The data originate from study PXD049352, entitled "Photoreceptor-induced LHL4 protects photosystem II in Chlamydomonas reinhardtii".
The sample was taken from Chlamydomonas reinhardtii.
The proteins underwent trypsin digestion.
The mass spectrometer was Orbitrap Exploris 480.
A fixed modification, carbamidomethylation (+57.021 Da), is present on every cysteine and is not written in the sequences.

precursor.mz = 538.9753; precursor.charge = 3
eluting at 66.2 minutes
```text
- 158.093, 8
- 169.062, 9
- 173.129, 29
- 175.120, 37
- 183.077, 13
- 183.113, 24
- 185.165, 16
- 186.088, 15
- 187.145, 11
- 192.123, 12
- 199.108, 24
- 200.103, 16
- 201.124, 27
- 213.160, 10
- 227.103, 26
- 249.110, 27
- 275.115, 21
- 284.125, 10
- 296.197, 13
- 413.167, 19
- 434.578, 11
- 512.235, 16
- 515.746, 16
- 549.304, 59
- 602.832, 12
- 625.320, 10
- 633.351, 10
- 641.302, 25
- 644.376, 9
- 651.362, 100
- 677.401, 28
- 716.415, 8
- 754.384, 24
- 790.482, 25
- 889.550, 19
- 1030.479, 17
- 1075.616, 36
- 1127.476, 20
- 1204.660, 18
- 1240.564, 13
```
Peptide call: VTIPEGEVIKPGTFK
Estimated confidence: 99%
Modifications: none | Formula: C75H123N17O22 | Monoisotopic mass: 1613.9029 Da | Cleavages seen: 8 of 14 | From protein: DnaJ-like protein (CHLRE_17g701500v5, A0A2K3CNY6) | Residues: 326-340 | Species: Chlamydomonas reinhardtii | Order not shown by the fragments: V1-T2, G6-E7, P11-K15
Fragment assignments: 173.129 [a2], 183.113 [b2-H2O], 185.165 [internal VI-CO], 199.108 [internal PE-CO], 201.124 [b2], 213.160 [internal VI], 227.103 [internal PE], 284.125 [internal PEG], 296.197 [b3-H2O], 413.167 [internal PEGE], 434.578 [y12+++], 512.235 [internal PEGEV], 549.304 [y5], 602.832 [y11++], 625.320 [internal PEGEVI], 651.362 [y12++], 677.401 [y6], 790.482 [y7], 889.550 [y8], 1075.616 [y10], 1204.660 [y11]